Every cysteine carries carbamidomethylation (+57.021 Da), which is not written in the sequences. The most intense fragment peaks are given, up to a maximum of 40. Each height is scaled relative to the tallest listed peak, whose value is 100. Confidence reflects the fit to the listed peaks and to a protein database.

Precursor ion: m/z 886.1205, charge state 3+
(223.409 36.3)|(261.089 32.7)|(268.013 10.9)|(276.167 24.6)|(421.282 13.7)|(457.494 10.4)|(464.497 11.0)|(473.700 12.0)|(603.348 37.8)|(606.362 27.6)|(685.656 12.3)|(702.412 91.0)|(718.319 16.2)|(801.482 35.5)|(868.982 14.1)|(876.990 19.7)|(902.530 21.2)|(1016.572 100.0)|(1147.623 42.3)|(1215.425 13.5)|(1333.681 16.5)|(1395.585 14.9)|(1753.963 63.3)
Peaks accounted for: 276.167 y2 +TR | 603.348 y5 +VEV | 702.412 y6 +V | 801.482 y7 +V | 902.530 y8 +T | 1016.572 y9 +N | 1147.623 y10 +M | 876.990 y16++ | 261.089 b2 +ME | 421.282 int(PPLL) | 606.362 int(PPLLGQ)
Peptide call: MELGWGTEPPLLGQMNTVVVEVTR - 90%
Molecular formula: C117H190N30O36S2
Theoretical neutral mass: 2655.3400 Da
Mass error: -0.1 ppm
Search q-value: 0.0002
Protein match: Uncharacterized protein (NVIE_014340, A0A060HK50)
Organism: Nitrososphaera viennensis
Precursor neutral mass: 2655.340 Da
Order taken from the database: M1-E2, L3-E8, P9-Q14, V20-V22, T23-R24

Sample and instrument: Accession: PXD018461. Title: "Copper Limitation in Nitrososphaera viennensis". Taxon: Nitrososphaera viennensis EN76. Enzymatic digestion was performed using trypsin. Mass spectrometer used: Q Exactive Plus. The peak lists were processed by MaxQuant, which moves fragments of known charge to their 1+ m/z.